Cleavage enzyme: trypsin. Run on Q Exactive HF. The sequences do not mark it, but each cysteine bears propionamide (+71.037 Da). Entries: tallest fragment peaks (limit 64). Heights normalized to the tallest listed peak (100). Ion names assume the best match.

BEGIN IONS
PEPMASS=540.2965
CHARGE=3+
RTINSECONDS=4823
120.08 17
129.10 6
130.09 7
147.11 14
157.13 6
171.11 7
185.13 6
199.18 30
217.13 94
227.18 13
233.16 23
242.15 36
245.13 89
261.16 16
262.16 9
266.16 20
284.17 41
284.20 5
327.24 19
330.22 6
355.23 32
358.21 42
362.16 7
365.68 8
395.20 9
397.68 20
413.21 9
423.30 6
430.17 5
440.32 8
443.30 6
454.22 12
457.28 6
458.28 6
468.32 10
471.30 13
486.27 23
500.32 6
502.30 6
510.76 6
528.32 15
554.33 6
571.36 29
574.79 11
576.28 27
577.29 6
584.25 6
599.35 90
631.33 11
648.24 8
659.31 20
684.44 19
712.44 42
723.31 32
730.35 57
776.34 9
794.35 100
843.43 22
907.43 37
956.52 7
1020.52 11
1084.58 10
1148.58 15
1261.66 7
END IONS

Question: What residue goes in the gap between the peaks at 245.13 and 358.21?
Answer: The gap equals 113.08 and corresponds to leucine or isoleucine (L/I), which has a residue mass of 113.08.

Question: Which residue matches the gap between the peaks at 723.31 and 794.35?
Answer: Here the gap is 71.04, a match for alanine (A) with its residue mass of 71.04.

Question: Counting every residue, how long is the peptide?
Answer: The peptide is 14 residues long.

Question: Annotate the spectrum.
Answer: 147.11 -> y1 +K; 284.17 -> y2 +H; 413.21 -> y3 +E; 576.28 -> y4 +Y; 723.31 -> y5 +M(+15.99); 362.16 -> y5++; 794.35 -> y6 +A; 397.68 -> y6++; 907.43 -> y7 +I; 454.22 -> y7++; 1020.52 -> y8 +L; 510.76 -> y8++; 1148.58 -> y10 +GA; 574.79 -> y10++; 1261.66 -> y11 +L; 631.33 -> y11++; 245.13 -> b2 +PF; 358.21 -> b3 +I; 471.30 -> b4 +L; 528.32 -> b5 +G; 599.35 -> b6 +A; 712.44 -> b7 +L; 129.10 -> y1-H2O; 130.09 -> y1-NH3; 266.16 -> y2-H2O; 395.20 -> y3-H2O; 659.31 -> y5-CH4SO; 730.35 -> y6-CH4SO; 776.34 -> y6-H2O; 365.68 -> y6-CH4SO++; 843.43 -> y7-CH4SO; 956.52 -> y8-CH4SO; 1084.58 -> y10-CH4SO; 217.13 -> a2; 330.22 -> a3; 443.30 -> a4; 500.32 -> a5; 571.36 -> a6; 684.44 -> a7; 157.13 -> int(AL-CO); 171.11 -> int(LG); 185.13 -> int(AL); 199.18 -> int(IL-CO); 227.18 -> int(IL); 233.16 -> int(FI-CO); 242.15 -> int(LGA); 261.16 -> int(FI); 284.20 -> int(ILG); 355.23 -> int(ILGA); 430.17 -> int(YEH); 120.08 -> imm. F

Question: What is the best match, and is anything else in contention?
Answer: PFILGALIAM(+15.99)YEHK
Confidence: 99%

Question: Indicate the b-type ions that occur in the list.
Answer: b2, b3, b4, b5, b6 and b7.

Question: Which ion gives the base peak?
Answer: For m/z 794.35, the assignment is y6: the last 6 residues (AMYEHK), charge 1+.